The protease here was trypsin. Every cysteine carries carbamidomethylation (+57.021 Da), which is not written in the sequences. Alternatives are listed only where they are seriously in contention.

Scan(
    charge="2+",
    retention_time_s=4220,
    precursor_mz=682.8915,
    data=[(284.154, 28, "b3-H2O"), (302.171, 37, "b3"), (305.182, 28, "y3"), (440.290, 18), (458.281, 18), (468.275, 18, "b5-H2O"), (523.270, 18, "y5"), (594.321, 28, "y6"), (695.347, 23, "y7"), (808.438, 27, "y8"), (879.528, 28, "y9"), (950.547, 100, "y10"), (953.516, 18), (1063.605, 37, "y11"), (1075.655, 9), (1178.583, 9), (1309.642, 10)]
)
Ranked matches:
  TSILAAITAFAASK	very high
Modifications: none | Formula: C62H105N15O19 | Monoisotopic mass: 1363.7711 Da | Matched intensity: 82% | Bond coverage: 8 of 13 | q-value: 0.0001 | Measured neutral mass: 1363.768 Da | Order not fixed by the main ion series: T1-I3, F10-A11, A12-K14